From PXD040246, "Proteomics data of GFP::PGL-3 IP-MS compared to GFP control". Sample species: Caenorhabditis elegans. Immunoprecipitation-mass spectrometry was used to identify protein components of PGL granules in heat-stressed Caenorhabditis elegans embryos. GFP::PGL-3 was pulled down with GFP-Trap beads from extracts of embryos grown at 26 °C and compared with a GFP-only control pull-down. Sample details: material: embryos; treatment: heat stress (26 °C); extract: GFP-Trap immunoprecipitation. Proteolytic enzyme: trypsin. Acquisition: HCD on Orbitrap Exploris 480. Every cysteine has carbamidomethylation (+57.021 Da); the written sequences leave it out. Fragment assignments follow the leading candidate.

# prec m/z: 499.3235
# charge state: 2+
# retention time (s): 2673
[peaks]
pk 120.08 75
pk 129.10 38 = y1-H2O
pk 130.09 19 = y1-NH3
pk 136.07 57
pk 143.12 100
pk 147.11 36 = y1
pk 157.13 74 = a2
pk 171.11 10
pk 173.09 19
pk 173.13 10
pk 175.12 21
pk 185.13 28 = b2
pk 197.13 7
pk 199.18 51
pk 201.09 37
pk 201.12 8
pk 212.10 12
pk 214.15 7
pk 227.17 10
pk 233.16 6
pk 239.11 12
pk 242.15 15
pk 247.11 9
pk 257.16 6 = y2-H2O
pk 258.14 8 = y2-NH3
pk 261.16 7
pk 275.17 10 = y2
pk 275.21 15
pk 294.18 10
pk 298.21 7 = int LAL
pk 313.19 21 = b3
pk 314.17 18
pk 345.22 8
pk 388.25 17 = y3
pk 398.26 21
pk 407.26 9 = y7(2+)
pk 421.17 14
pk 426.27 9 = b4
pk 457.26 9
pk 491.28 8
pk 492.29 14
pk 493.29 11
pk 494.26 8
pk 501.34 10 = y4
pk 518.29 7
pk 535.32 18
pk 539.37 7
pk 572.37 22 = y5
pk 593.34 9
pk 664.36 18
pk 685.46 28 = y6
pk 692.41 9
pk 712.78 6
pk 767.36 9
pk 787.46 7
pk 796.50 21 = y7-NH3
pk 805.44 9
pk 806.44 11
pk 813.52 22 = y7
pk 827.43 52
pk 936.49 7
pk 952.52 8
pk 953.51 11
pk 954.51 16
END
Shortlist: {"AIQLALLQK": 0.99}
Formula: C46H84N12O12 | Precursor mass error: -0.7 ppm | Share of listed intensity explained: 32% | Bonds covered: 7 of 8 | Protein's organism: Caenorhabditis elegans | Precursor neutral mass: 996.632 Da | Stretches of unproven order: A1-I2